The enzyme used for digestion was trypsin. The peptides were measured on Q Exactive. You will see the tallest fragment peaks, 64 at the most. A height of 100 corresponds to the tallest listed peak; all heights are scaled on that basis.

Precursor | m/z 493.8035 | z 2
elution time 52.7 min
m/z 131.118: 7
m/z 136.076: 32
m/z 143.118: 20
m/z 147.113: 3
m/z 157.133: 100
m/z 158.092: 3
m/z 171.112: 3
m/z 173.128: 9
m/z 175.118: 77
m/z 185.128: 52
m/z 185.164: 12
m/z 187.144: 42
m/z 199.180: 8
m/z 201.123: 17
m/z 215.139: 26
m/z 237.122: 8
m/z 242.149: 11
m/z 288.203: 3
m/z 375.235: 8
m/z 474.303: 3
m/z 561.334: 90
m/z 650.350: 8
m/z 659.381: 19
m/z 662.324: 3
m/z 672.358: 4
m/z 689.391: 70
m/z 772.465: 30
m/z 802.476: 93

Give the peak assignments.
157.133 -> a_2; 802.476 -> y_7; 561.334 -> y_5; 175.118 -> y_1; 689.391 -> y_6; 185.128 -> b_2; 201.123 -> internal SI; 242.149 -> internal LQ; 173.128 -> internal SI-CO; 375.235 -> y_3; 474.303 -> y_4; 158.092 -> y_1-NH3; 288.203 -> y_2

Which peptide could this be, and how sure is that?
AILQSVSIR
Match confidence: secure, 99%

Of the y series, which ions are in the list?
y1, y2, y3, y4, y5, y6 and y7.

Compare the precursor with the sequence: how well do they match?
m/z calculated: 493.8033. Resulting error: +0.4 ppm.